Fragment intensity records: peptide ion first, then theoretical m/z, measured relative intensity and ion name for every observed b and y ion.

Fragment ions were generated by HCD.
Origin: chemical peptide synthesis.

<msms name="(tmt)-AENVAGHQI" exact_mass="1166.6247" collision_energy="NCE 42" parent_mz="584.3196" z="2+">
<mz>132.102 260.160 301.207 397.219 430.250 454.241 454.743 518.772 525.278 544.293 643.361 714.398 771.420 908.479</mz>
<intensity>40 60 140 50 230 40 80 60 10 750 590 580 1000 40</intensity>
<label>"y1" "y2" "b1" "y3" "b2" "y4" "b7++" "b8++" "y5" "b3" "b4" "b5" "b6" "b7"</label>
</msms>

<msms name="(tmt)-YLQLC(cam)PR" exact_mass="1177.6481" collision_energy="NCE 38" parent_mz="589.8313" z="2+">
<mz>175.119 272.172 393.234 432.202 506.318 545.286 634.376 673.345 747.460 786.429 907.491</mz>
<intensity>303 500 776 158 500 171 1000 184 474 329 224</intensity>
<label>"y1" "y2" "b1" "y3" "b2" "y4" "b3" "y5" "b4" "y6" "b5"</label>
</msms>

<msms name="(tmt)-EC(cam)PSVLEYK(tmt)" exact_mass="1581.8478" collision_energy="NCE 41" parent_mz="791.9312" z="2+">
<mz>359.213 376.276 519.243 539.339 616.296 668.382 703.328 781.466 802.397 880.534 915.481 967.566 1044.523 1064.619 1207.587 1224.650</mz>
<intensity>1000 560 790 780 70 420 460 470 510 110 330 110 300 370 80 130</intensity>
<label>"b1" "y1" "b2" "y2" "b3" "y3" "b4" "y4" "b5" "y5" "b6" "y6" "b7" "y7" "b8" "y8"</label>
</msms>

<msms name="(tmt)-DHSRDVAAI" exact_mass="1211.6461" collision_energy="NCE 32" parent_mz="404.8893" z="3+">
<mz>132.102 203.139 345.197 363.198 420.712 470.246 482.256 505.764 541.283 1010.522</mz>
<intensity>310 80 100 40 610 460 10 1000 400 10</intensity>
<label>"y1" "y2" "b1" "b4++" "b5++" "b6++" "b2" "b7++" "b8++" "b7"</label>
</msms>

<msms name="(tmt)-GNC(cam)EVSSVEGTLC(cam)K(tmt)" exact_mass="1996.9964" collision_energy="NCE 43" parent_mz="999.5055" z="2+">
<mz>287.192 376.276 401.235 536.306 561.265 649.390 690.308 750.438 789.376 807.460 876.408 936.502 963.440 1035.571 1062.509 1122.603 1191.551 1209.635 1248.573 1308.703 1349.620</mz>
<intensity>340 540 400 540 390 200 1000 70 340 240 260 130 250 50 70 50 100 60 50 20 20</intensity>
<label>"b1" "y1" "b2" "y2" "b3" "y3" "b4" "y4" "b5" "y5" "b6" "y6" "b7" "y7" "b8" "y8" "b9" "y9" "b10" "y10" "b11"</label>
</msms>

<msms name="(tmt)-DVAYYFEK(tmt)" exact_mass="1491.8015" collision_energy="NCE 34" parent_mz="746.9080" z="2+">
<mz>345.197 376.276 444.266 505.318 515.303 652.387 678.366 815.450 841.429 978.513 988.498 1049.551 1117.540 1148.619</mz>
<intensity>1000 620 540 260 640 340 480 290 270 190 100 190 110 100</intensity>
<label>"b1" "y1" "b2" "y2" "b3" "y3" "b4" "y4" "b5" "y5" "b6" "y6" "b7" "y7"</label>
</msms>

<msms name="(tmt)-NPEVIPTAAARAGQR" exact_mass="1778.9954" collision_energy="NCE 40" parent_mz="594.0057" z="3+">
<mz>175.119 294.172 303.178 329.691 344.213 360.199 400.728 431.236 441.266 451.252 499.778 556.320 570.308 587.337 605.854 658.374 669.377 670.376 675.391 710.909 718.902 729.411 739.420 782.461 800.449 803.449 901.496 980.561 998.549 1051.599 1111.633 1193.673 1210.702</mz>
<intensity>530 20 20 20 840 40 20 140 30 20 390 160 1000 20 140 20 920 290 40 40 690 30 60 330 50 100 50 80 460 40 70 50 30</intensity>
<label>"y1" "y5++" "y2" "y6++" "b1" "y3" "y8++" "y4" "b2" "y9++" "y10++" "y11++" "b3" "y5" "y12++" "y6" "b4" "y13++" "b11++" "b12++" "y14++" "y7" "b13++" "b5" "y8" "b14++" "y9" "b7" "y10" "b8" "y11" "b10" "y12"</label>
</msms>